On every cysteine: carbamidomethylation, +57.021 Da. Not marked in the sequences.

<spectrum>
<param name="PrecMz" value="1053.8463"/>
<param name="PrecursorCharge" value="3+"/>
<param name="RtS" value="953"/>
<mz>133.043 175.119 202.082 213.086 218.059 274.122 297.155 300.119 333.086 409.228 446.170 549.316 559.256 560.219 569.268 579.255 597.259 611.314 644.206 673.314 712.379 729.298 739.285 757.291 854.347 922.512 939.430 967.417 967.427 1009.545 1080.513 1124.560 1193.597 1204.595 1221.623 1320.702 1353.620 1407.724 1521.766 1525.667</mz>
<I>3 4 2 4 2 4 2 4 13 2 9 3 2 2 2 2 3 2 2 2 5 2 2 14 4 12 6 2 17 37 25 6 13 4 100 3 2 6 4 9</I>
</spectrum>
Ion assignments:
175.119,y1
549.316,y4
712.379,y5
922.512,y7
1009.545,y8
1221.623,y10
611.314,y10 2+
1320.702,y11
1407.724,y12
1521.766,y13
597.259,b6
757.291,b7
854.347,b8
967.427,b9
1080.513,b10
1193.597,b11
1353.620,b12
1525.667,b14
1204.595,y10-NH3
579.255,b6-H2O
739.285,b7-H2O
569.268,a6
729.298,a7
939.430,a9
202.082,int(NS)
213.086,int(PD)
218.059,int(CG)
274.122,int(LC)
300.119,int(PDS)
333.086,int(CGD)
446.170,int(LCGD)
673.314,int(PDSPLY)
133.043,C(cam) immonium
Top hit: LSDGSHCPIILCGDLNSVPDSPLYNFIR
Est. probability: 99%
Elemental formula: C138H215N37O44S2
Monoisotopic mass: 3158.5165 Da
Share of listed intensity explained: 95%
Measured neutral mass: 3158.517 Da

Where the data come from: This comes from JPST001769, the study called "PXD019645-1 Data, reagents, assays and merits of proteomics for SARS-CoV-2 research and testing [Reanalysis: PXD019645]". Proteins were cut into peptides with trypsin. MS used: Orbitrap Fusion Lumos.